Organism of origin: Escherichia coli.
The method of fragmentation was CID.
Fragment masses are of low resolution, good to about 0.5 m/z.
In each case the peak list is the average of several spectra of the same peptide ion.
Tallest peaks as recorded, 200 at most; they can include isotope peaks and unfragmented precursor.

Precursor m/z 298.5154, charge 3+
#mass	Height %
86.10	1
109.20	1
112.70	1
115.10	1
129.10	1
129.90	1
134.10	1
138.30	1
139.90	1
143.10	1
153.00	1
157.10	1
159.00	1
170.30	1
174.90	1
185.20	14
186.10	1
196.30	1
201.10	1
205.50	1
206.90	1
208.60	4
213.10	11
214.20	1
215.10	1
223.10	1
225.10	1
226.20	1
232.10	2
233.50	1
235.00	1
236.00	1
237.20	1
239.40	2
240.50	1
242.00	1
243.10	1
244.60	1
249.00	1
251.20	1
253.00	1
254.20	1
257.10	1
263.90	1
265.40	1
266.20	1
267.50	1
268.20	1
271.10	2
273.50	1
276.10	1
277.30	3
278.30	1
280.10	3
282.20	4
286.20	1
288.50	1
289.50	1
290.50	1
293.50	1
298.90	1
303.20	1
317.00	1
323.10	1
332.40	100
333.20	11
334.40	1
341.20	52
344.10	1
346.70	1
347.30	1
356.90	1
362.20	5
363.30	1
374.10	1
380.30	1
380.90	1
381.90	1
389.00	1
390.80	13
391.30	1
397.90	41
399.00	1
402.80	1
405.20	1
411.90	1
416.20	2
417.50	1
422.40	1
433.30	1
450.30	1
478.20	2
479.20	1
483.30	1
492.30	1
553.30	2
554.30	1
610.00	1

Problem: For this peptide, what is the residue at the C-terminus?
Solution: Arginine [R].

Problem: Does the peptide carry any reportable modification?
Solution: No, there is none to report.

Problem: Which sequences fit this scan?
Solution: VLQHIAGR, probability 0.99

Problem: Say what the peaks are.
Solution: 341.20 -> b3+ or y6++, 397.90 -> y7++, 185.20 -> a2+ or y5+++, 213.10 -> b2+, 208.60 -> y4++, 277.30 -> y5++, 416.20 -> y4+

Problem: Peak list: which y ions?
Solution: y4, y5 and y7.

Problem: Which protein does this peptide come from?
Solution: Uncharacterized protein YtfJ (ytfJ, P39187), residues 63 to 70.